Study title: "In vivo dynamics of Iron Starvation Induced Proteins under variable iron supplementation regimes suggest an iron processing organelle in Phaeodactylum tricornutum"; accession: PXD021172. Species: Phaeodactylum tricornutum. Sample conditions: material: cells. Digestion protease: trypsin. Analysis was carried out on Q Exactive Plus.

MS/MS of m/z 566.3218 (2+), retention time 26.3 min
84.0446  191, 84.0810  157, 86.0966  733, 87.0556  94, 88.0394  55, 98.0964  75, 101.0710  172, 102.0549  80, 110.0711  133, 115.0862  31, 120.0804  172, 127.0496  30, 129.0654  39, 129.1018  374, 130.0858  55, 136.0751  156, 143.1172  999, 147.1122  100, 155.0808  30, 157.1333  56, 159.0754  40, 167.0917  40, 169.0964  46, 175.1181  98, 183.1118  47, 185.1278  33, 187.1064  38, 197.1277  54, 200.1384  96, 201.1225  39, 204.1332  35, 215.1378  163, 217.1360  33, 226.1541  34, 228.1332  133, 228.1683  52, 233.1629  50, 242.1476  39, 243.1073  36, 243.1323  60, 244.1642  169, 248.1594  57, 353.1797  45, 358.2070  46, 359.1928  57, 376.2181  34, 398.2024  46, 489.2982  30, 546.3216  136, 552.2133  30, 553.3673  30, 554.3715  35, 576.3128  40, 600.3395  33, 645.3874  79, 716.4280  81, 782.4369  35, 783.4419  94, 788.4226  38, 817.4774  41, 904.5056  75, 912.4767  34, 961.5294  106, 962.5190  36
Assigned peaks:
147.1122: y1 +K
248.1594: y2 +T
376.2181: y3 +Q
489.2982: y4 +L
546.3216: y5 +G
645.3874: y6 +V
716.4280: y7 +A
817.4774: y8 +T
904.5056: y9 +S
961.5294: y10 +G
228.1332: b2 +[Carbamidomethyl]-LG
129.1018: y1-H2O
130.0858: y1-NH3
358.2070: y3-H2O
359.1928: y3-NH3
398.2024: b4-H2O
143.1172: a1
200.1384: a2
242.1476: int(LQ)
84.0446: immonium Q-NH3
84.0810: immonium K-NH3
86.0966: immonium L/I
101.0710: immonium Q
Best hit: [Carbamidomethyl]-LGSTAVGLQTK [90%]
Elemental formula: C48H86N14O17
Calculated monoisotopic mass: 1130.6295 Da
Precursor error: -0.4 ppm
Species: Phaeodactylum tricornutum
Neutral mass: 1130.629 Da
Residues whose order the peaks leave open: none